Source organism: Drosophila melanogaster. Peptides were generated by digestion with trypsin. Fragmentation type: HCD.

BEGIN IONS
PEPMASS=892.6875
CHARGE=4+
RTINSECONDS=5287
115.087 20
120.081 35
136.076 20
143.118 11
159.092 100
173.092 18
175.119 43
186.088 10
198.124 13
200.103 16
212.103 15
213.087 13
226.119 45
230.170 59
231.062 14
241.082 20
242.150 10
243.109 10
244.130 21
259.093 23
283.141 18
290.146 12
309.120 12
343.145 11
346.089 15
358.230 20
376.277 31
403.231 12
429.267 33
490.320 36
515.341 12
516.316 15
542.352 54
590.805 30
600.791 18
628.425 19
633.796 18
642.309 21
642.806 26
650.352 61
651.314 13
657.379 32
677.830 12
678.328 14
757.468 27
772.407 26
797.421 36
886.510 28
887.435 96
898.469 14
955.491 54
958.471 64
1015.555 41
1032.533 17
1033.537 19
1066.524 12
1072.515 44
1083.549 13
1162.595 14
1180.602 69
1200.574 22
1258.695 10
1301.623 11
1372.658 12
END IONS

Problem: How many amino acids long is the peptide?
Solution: Residue count: 28.

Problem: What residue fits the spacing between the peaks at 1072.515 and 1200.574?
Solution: Taking the difference yields 128.059, in agreement with glutamine (Q), residue mass 128.059.

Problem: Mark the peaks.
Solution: y1 376.277 | y2 490.320 | y3 650.352 | y4 797.421 | y5 898.469 | y6 955.491 | y7 1083.549 | y8 1180.602 | y8^2+ 590.805 | b1 358.230 | b2 429.267 | b3 542.352 | b4 657.379 | b5 772.407 | b6 887.435 | b7 958.471 | b8 1072.515 | b9 1200.574 | b10 1301.623 | b11 1372.658 | y7-NH3 1066.524 | y8-H2O 1162.595 | internal-TA 173.092 | internal-AN 186.088 | internal-PQ-CO 198.124 | internal-AQ 200.103 | internal-PQ 226.119 | internal-DD 231.062 | internal-AAV 242.150 | internal-NQ 243.109 | internal-TAA 244.130 | internal-PQG 283.141 | internal-DDD 346.089 | immonium F 120.081 | immonium W 159.092 | intact tag 230.170

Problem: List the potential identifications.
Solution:
1. [+229.1629]-QAIDDDANQTAQMTAAVLDWPQGTFC[+57.0215]NK[+229.1629] (99%)

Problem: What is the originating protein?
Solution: Electron transfer flavoprotein subunit beta (Etfb, Q8MR58), residues 124 to 151.

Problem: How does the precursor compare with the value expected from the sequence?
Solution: The deviation from the calculated m/z of 892.6867 is +0.9 ppm.